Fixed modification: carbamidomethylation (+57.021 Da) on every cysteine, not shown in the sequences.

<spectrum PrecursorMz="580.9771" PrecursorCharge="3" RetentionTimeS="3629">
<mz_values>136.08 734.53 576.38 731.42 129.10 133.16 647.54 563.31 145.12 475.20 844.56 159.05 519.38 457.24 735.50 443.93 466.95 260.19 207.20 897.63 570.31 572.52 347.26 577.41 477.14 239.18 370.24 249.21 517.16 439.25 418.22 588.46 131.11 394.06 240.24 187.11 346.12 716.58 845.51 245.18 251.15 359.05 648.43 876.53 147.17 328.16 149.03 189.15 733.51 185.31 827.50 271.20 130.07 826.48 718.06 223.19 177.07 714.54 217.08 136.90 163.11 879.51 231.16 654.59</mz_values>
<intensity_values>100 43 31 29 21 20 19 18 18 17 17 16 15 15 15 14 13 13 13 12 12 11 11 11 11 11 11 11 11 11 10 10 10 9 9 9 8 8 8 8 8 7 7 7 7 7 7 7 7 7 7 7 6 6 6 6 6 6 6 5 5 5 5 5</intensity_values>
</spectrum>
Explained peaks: 136.08: immonium Y, 734.53: y8, 576.38: y6, 731.42: b6, 129.10: b2++ or y1-H2O, 647.54: y7, 844.56: b7, 519.38: y5, 735.50: y8 M+1, 260.19: y2 or y5++, 897.63: y9, 570.31: y11++, 347.26: y3, 577.41: y6 M+1, 239.18: b2-H2O, 418.22: y4, 845.51: b7 M+1, 648.43: y7 M+1, 147.17: y1, 827.50: b7-NH3, 826.48: b7-H2O, 879.51: y9-H2O
Sequence: KQPFTELYSAGTASLK
Posterior probability: 99%
Other contenders: none close
Mods: none | Formula: C79H125N19O25 | Monoisotopic mass: 1739.9094 Da | Precursor mass error: +0.0 ppm | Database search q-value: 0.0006 | Measured neutral mass: 1739.909 Da | Stretches of unproven order: K1-T5, S14-L15

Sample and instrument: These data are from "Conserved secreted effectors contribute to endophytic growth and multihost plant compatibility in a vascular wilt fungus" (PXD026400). Biological source: Fusarium oxysporum f. sp. lycopersici 4287. The study looks for fungal effectors (Early Root Compatibility effectors) that Fusarium oxysporum secretes during early growth on host and non-host plant roots. Secreted proteins were profiled by LC-MS/MS from apoplastic fluid of infected tomato roots or from fungal culture filtrate. Only one run, likely a culture filtrate sample, is included here. Sample details: strain: 4287; extract: secreted proteins, 3 kDa cutoff concentrate, in-gel trypsin digest. The protease used was trypsin. Instrument: LTQ Orbitrap Elite. MS2 resolution: low (0.5 m/z tolerance).